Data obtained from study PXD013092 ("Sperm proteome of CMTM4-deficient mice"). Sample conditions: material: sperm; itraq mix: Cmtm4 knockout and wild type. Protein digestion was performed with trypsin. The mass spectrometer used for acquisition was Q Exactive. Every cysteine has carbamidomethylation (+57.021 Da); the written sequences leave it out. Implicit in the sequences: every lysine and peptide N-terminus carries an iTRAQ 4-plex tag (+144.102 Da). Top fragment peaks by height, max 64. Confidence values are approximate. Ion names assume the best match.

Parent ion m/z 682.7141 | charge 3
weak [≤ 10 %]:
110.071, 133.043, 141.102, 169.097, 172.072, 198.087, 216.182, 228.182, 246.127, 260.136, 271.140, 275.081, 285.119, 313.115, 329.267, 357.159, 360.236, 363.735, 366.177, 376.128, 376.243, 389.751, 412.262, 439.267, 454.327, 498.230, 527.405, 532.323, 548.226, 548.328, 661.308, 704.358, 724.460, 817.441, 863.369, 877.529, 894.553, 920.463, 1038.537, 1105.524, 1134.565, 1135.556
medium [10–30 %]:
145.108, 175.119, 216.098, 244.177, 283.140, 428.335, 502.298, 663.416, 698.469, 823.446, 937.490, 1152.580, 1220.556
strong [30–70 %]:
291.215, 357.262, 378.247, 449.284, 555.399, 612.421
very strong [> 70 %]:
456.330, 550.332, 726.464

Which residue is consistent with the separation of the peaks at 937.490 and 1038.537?
A difference of 101.047 is observed; it matches threonine (T), residue mass 101.048.

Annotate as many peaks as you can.
291.215 (y1); 378.247 (y2); 449.284 (y3); 550.332 (y4); 663.416 (y5); 823.446 (y6); 937.490 (y7); 1038.537 (y8); 1152.580 (y9); 244.177 (b1); 357.262 (b2); 456.330 (b3); 555.399 (b4); 612.421 (b5); 726.464 (b6); 894.553 (b8); 360.236 (y2-H2O); 532.323 (y4-H2O); 920.463 (y7-NH3); 1134.565 (y9-H2O); 1135.556 (y9-NH3); 877.529 (b8-NH3); 216.182 (a1); 329.267 (a2); 428.335 (a3); 527.405 (a4); 698.469 (a6); 141.102 (int PA-CO); 169.097 (int PA); 172.072 (int GN); 198.087 (int NT-H2O); 216.098 (int NT); 271.140 (int VGN); 275.081 (int NC); 283.140 (int NPA); 376.128 (int TNC); 498.230 (int PANTN); 133.043 (imm(C(cam))); 145.108 (tag ion)

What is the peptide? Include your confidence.
VIVVGNPANTNCLTASK
Certainty: 99%
Competing matches: none found

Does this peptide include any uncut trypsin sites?
Zero.

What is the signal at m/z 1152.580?
mz=1152.580; ion=y9; description=the last 9 residues (NTNCLTASK), charge 1+

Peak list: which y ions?
y1, y2, y3, y4, y5, y6, y7, y8 and y9.

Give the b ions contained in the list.
b1, b2, b3, b4, b5, b6 and b8.